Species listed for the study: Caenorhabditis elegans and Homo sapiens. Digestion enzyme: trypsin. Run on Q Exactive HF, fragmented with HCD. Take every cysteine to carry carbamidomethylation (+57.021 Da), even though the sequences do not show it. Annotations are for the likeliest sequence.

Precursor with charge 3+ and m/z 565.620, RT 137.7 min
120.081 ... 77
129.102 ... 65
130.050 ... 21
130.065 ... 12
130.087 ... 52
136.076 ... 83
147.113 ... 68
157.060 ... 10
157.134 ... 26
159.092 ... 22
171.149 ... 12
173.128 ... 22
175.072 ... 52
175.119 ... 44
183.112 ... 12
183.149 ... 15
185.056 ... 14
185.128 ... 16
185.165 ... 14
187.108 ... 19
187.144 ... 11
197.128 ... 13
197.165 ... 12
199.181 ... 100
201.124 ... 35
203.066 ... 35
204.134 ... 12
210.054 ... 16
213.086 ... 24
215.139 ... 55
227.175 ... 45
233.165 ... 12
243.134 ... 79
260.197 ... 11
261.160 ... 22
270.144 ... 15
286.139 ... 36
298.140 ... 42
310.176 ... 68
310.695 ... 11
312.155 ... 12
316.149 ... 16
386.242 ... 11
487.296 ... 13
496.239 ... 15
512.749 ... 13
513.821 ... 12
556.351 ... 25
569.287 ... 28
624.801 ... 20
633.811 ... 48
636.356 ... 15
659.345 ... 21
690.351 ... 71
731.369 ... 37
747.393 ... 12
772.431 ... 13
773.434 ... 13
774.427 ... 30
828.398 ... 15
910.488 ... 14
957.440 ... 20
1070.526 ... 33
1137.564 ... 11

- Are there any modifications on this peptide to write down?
  No reportable modification.

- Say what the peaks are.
  147.113 → y1+ +K
310.176 → y2+ +Y
496.239 → y4+ +GE
512.749 → y8++
1137.564 → y9+ +L
569.287 → y9++
633.811 → y10++ +E
690.351 → y11++ +L
203.066 → b2+ +DS
316.149 → b3+ +L
129.102 → y1-H2O+
130.087 → y1-NH3+
624.801 → y10-H2O++
185.056 → b2-H2O+
298.140 → b3-H2O+
175.072 → a2+
136.076 → Imm-Y
159.092 → Imm-W

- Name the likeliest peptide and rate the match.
  DSLLELGREWGEYK
Match confidence: 99%